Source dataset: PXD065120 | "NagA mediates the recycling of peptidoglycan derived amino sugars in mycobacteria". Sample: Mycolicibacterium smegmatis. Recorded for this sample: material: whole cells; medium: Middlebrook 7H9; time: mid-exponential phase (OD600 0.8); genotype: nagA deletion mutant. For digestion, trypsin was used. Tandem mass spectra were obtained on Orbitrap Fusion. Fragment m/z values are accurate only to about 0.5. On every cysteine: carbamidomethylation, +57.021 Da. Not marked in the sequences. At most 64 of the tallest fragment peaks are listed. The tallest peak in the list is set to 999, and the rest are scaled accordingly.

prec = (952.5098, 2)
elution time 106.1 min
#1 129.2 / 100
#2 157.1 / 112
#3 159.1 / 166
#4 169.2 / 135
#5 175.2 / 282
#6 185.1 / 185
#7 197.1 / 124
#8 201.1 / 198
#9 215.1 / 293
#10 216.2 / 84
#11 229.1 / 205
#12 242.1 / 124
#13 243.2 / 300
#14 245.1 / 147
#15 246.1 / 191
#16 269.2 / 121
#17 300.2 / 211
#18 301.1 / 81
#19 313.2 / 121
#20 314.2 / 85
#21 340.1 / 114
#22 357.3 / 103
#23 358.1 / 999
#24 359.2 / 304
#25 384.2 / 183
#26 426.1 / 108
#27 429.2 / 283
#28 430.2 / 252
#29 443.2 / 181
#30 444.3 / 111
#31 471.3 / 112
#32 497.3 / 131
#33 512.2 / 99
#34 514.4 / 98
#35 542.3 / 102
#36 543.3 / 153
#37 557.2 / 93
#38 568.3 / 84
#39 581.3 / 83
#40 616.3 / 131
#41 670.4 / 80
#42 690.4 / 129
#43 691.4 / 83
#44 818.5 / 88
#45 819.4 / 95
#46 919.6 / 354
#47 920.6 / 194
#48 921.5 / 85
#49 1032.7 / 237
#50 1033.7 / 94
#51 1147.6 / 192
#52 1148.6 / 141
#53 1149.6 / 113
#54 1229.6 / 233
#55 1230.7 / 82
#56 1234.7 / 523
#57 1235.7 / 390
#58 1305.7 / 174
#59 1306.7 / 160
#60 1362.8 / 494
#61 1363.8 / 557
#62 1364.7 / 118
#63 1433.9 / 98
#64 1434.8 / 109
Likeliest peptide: LEDLAGASDITQFLAIAR
P(correct): 0.99
Calculated mass: 1903.0051 Da; Mass error: -0.0 ppm; Source protein: Protein translocase subunit SecA 2 (secA2, A0QYG9); Location: 62-79; Species: Mycolicibacterium smegmatis; Observed mass: 1903.005 Da
Interpreted peaks:
#1 129.2 / 100 ?
#2 157.1 / 112 y1-H2O
#3 159.1 / 166 ?
#4 169.2 / 135 ?
#5 175.2 / 282 y1
#6 185.1 / 185 ?
#7 197.1 / 124 ?
#8 201.1 / 198 ?
#9 215.1 / 293 a2
#10 216.2 / 84 ?
#11 229.1 / 205 y2-NH3
#12 242.1 / 124 ?
#13 243.2 / 300 b2
#14 245.1 / 147 ?
#15 246.1 / 191 y2
#16 269.2 / 121 ?
#17 300.2 / 211 ?
#18 301.1 / 81 ?
#19 313.2 / 121 ?
#20 314.2 / 85 ?
#21 340.1 / 114 b3-H2O
#22 357.3 / 103 ?
#23 358.1 / 999 b3
#24 359.2 / 304 ?
#25 384.2 / 183 ?
#26 426.1 / 108 ?
#27 429.2 / 283 ?
#28 430.2 / 252 y4
#29 443.2 / 181 a4
#30 444.3 / 111 ?
#31 471.3 / 112 b4
#32 497.3 / 131 ?
#33 512.2 / 99 ?
#34 514.4 / 98 ?
#35 542.3 / 102 b5
#36 543.3 / 153 y5
#37 557.2 / 93 ?
#38 568.3 / 84 ?
#39 581.3 / 83 b6-H2O
#40 616.3 / 131 ?
#41 670.4 / 80 b7
#42 690.4 / 129 y6
#43 691.4 / 83 ?
#44 818.5 / 88 y7
#45 819.4 / 95 ?
#46 919.6 / 354 y8
#47 920.6 / 194 y8 isotope
#48 921.5 / 85 ?
#49 1032.7 / 237 y9
#50 1033.7 / 94 y9 isotope
#51 1147.6 / 192 y10
#52 1148.6 / 141 y10 isotope
#53 1149.6 / 113 ?
#54 1229.6 / 233 ?
#55 1230.7 / 82 ?
#56 1234.7 / 523 y11
#57 1235.7 / 390 y11 isotope
#58 1305.7 / 174 y12
#59 1306.7 / 160 y12 isotope
#60 1362.8 / 494 y13
#61 1363.8 / 557 ?
#62 1364.7 / 118 ?
#63 1433.9 / 98 y14
#64 1434.8 / 109 y14 isotope